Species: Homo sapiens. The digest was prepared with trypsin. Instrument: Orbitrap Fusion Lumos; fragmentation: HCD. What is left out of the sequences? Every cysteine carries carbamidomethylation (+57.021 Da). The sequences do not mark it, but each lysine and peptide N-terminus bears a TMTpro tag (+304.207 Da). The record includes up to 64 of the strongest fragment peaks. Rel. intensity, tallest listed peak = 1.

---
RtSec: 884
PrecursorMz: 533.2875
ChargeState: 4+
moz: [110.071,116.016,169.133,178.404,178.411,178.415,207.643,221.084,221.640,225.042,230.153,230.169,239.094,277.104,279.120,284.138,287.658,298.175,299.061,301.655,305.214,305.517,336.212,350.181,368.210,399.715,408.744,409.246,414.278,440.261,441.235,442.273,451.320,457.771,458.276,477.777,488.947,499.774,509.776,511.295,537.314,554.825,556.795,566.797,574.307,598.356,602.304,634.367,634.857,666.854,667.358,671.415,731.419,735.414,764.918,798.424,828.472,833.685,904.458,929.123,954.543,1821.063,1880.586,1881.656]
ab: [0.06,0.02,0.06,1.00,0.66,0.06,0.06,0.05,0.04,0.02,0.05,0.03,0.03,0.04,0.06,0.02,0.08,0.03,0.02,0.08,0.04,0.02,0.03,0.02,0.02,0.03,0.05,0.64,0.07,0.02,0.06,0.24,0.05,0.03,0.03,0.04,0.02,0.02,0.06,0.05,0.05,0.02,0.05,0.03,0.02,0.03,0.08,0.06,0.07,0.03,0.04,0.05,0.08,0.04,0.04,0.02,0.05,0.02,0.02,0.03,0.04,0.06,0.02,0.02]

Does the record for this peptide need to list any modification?
Yes, modified as follows: oxidation on M11.

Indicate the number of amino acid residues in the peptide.
Residues: 12.

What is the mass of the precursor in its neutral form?
Neutral mass = 4 × (m/z − 1.00728) = 2129.121 Da.

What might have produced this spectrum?
HCPVTVNPWHM[Oxidation]K
Probability correct: 99%
Close rivals: nothing close

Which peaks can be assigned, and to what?
110.071: H immonium, 221.640: b1++, 298.175: internal PVT, 301.655: b2++, 305.214: tag ion, 336.212: y3-CH4SO++, 350.181: b3++, 368.210: y3++, 399.715: b4++, 414.278: a1, 441.235: b5-H2O++, 442.273: b1, 451.320: y1, 477.777: y5-CH4SO++, 499.774: b6++, 509.776: y5++, 556.795: b7++, 566.797: y6++, 574.307: a2, 598.356: y2, 602.304: b2, 634.857: y8-CH4SO++, 666.854: y8++, 667.358: y8++ isotope, 671.415: y3-CH4SO, 735.414: y3, 764.918: y10++, 798.424: b4, 904.458: y4-NH3, 954.543: y5-CH4SO

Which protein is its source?
Kelch-like protein 2 (KLHL2, O95198), residues 29 to 40.